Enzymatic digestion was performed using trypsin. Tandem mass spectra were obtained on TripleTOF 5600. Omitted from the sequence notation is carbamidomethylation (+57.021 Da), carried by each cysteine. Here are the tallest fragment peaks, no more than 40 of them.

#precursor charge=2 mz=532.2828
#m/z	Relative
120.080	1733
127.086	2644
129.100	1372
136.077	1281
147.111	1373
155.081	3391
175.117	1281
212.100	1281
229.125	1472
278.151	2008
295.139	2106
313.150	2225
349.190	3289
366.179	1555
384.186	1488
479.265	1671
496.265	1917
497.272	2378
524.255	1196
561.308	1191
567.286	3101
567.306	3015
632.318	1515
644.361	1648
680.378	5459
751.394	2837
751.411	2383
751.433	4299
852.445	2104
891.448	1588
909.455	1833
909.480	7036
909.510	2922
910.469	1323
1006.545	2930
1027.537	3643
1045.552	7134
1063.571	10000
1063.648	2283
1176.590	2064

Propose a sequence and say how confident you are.
#1 GPGTALAFAMK (0.99)

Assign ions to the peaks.
Imm-F	120.080
a2	127.086
y1-H2O	129.100
y1	147.111
b2	155.081
b3	212.100
y2	278.151
b4-H2O	295.139
b4	313.150
y3	349.190
b5-H2O	366.179
b5	384.186
b6-H2O	479.265
y4	496.265
b6	497.272
y5	567.286
y6	680.378
y7	751.411
y9	909.480
y10	1006.545

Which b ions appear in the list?
b2, b3, b4, b5 and b6.

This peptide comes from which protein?
Protein DJ-1 (PARK7, A0A095C8I8), residues 152 to 162.

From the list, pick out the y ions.
y1, y2, y3, y4, y5, y6, y7, y9 and y10.

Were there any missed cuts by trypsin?
Count: 0.